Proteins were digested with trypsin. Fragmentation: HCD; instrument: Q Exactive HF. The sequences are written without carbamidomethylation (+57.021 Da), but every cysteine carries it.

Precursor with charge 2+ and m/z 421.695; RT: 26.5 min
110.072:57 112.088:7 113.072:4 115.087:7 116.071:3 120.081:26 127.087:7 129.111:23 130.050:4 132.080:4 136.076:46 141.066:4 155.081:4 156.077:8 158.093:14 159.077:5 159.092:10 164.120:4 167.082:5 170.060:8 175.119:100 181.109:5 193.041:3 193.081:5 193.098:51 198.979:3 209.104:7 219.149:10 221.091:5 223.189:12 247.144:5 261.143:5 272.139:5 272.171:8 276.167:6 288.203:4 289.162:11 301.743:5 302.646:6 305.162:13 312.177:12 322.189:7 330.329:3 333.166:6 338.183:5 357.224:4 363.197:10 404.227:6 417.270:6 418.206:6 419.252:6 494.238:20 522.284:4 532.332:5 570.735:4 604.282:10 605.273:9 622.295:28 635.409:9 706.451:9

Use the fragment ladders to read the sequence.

For precursor m/z 421.695 and charge 2+: neutral mass 841.375 Da.

y series, C-terminal end first, starting from the mass of water plus a proton (19.018):
y1 175.119: +156.101 = R
y2 276.167: +101.048 = T
y3 363.197: +87.030 = S
y4 494.238: +131.041 = M
y5 622.295: +128.057 = Q
Final y -> MH+: 220.09 = a gap, perhaps G + Y

Together the steps give [220.09 Da]QMSTR, with each open stretch written as its mass.

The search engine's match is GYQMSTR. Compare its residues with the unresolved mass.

220.09 Da is GY, whose residues add up to 220.085.
The whole peptide comes to 841.375 Da, against 841.375 measured.

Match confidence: 98%
Assignments:
- 112.088: imm. R-NH3
- 136.076: imm. Y
- 158.093: y1-NH3+
- 175.119: y1+
- 193.098: a2+
- 221.091: b2+
- 276.167: y2+
- 302.646: y5-H2O++
- 363.197: y3+
- 494.238: y4+
- 604.282: y5-H2O+
- 605.273: y5-NH3+
- 622.295: y5+